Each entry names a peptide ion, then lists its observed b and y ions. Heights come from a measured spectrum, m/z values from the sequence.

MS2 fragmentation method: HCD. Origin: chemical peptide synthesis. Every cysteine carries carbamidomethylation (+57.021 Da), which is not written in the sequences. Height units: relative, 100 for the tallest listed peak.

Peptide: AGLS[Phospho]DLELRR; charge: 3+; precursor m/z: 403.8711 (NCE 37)
129.066[9] <b2+>
175.119[62] <y1+>
222.656[30] <y3++>
242.150[3] <b3+>
287.177[6] <y4++>
331.220[3] <y2+>
343.719[100] <y5++>
401.233[19] <y6++>
444.304[8] <y3+>
573.347[6] <y4+>
686.431[3] <y5+>
801.458[2] <y6+>

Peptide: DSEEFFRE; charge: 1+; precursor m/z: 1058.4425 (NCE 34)
148.060[2] <y1+>
203.066[8] <b2+>
304.162[10] <y2+>
332.109[18] <b3+>
451.230[9] <y3+>
461.151[44] <b4+>
598.298[41] <y4+>
608.220[16] <b5+>
727.341[32] <y5+>
755.288[4] <b6+>
856.384[3] <y6+>
911.389[16] <b7+>
943.416[100] <y7+>

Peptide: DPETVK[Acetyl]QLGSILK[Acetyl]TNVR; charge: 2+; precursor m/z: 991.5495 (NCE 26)
175.119[8] <y1+>
213.087[3] <b2+>
274.187[3] <y2+>
342.130[9] <b3+>
388.230[10] <y3+>
443.177[18] <b4+>
489.278[30] <y4+>
542.246[14] <b5+>
659.383[24] <y5+>
712.351[31] <b6+>
720.930[8] <y12++>
772.468[32] <y6+>
820.988[2] <y14++>
840.410[22] <b7+>
885.552[13] <y7+>
934.036[4] <y16++>
953.494[33] <b8+>
972.584[21] <y8+>
1010.515[8] <b9+>
1029.605[100] <y9+>
1097.547[4] <b10+>
1142.689[50] <y10+>
1210.631[3] <b11+>
1270.748[52] <y11+>
1323.715[4] <b12+>
1440.853[49] <y12+>
1493.821[4] <b13+>
1539.922[12] <y13+>
1640.969[5] <y14+>

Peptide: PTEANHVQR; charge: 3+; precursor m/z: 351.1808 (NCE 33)
175.119[63] <y1+>
199.108[9] <b2+>
270.156[40] <y4++>
303.178[82] <y2+>
327.178[10] <y5++>
328.150[8] <b3+>
362.696[11] <y6++>
399.187[8] <b4+>
402.246[100] <y3+>
427.217[8] <y7++>
477.741[8] <y8++>
513.230[5] <b5+>
539.305[52] <y4+>
650.289[3] <b6+>
653.348[45] <y5+>
724.385[72] <y6+>
853.427[9] <y7+>

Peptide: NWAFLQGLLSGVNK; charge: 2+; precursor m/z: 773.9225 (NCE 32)
147.113[3] <y1+>
261.156[28] <y2+>
301.130[98] <b2+>
360.224[5] <y3+>
372.167[100] <b3+>
417.246[20] <y4+>
504.278[39] <y5+>
519.235[16] <b4+>
617.362[26] <y6+>
632.319[5] <b5+>
730.446[8] <y7+>
760.378[1] <b6+>
787.467[58] <y8+>
817.399[2] <b7+>
915.526[35] <y9+>
930.483[2] <b8+>
1028.610[45] <y10+>
1175.678[49] <y11+>
1246.715[49] <y12+>

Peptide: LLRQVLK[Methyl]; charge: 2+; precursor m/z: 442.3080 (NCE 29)
161.128[100] <y1+>
227.175[7] <b2+>
256.171[2] <b4++>
274.213[19] <y2+>
305.705[7] <b5++>
329.224[3] <y5++>
373.281[5] <y3+>
383.277[10] <b3+>
385.766[10] <y6++>
501.340[10] <y4+>
511.335[14] <b4+>
610.404[56] <b5+>
657.441[7] <y5+>
723.488[93] <b6+>
770.525[3] <y6+>

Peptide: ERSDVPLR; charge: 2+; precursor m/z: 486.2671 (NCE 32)
175.119[83] <y1+>
286.151[7] <b2+>
385.256[48] <y3+>
421.746[78] <y7++>
484.324[100] <y4+>
488.210[94] <b4+>
587.278[71] <b5+>
599.351[10] <y5+>
686.383[40] <y6+>
797.415[36] <b7+>

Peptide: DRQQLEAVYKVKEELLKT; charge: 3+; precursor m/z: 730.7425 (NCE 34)
120.066[12] <y1+>
248.160[100] <y2+>
264.630[6] <b4++>
272.135[13] <b2+>
321.172[7] <b5++>
361.245[8] <y3+>
385.693[21] <b6++>
400.194[9] <b3+>
421.212[21] <b7++>
470.746[6] <b8++>
474.329[5] <y4+>
480.292[4] <y8++>
528.253[40] <b4+>
544.340[4] <y9++>
552.278[2] <b9++>
603.371[4] <y5+>
616.325[2] <b10++>
625.871[4] <y10++>
641.337[32] <b5+>
665.859[38] <b11++>
729.907[6] <b12++>
732.414[7] <y6+>
770.379[58] <b6+>
794.428[8] <b13++>
841.416[67] <b7+>
858.949[24] <b14++>
860.509[14] <y7+>
915.491[47] <b15++>
940.485[81] <b8+>
959.577[13] <y8+>
972.033[51] <b16++>
1087.672[6] <y9+>
1103.548[42] <b9+>
1231.643[15] <b10+>
1250.735[4] <y10+>
1330.711[7] <b11+>